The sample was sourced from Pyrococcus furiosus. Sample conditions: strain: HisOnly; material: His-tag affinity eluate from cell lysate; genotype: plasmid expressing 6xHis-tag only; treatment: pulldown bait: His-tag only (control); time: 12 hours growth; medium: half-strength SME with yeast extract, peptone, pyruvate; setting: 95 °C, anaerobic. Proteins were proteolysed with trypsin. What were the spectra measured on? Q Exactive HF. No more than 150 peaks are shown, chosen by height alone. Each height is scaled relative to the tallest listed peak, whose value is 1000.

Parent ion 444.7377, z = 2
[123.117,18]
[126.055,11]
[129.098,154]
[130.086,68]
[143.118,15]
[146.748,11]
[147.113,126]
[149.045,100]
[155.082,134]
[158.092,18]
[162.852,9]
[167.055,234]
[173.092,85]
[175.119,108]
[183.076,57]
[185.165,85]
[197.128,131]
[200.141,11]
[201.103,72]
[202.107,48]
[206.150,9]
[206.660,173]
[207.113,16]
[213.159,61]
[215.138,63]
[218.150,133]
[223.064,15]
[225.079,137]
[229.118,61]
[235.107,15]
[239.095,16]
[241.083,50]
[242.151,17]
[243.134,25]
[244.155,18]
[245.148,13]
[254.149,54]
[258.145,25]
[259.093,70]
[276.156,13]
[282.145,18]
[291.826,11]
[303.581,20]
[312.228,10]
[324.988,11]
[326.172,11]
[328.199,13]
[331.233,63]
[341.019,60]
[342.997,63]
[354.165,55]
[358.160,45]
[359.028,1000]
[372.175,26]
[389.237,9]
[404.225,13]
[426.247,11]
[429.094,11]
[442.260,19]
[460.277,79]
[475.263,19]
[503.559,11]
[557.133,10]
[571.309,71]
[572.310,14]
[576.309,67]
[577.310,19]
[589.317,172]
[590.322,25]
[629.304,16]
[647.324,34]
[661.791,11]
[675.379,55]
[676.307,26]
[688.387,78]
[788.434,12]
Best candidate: EAVEELAK
Chance of being right: 99%
Mods: none
Molecular formula: C38H65N9O15
Intensity explained: 24%
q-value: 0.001
Stretches of unproven order: E1-A2
What each peak is: 130.086 (y1-NH3), 147.113 (y1), 173.092 (a2), 183.076 (b2-H2O), 200.141 (y2-H2O), 218.150 (y2), 282.145 (b3-H2O), 331.233 (y3), 354.165 (internal-EEL-H2O), 358.160 (internal-VEE), 372.175 (internal-EEL), 460.277 (y4), 571.309 (y5-H2O), 572.310 (y5-H2O+i), 589.317 (y5), 590.322 (y5+i), 688.387 (y6)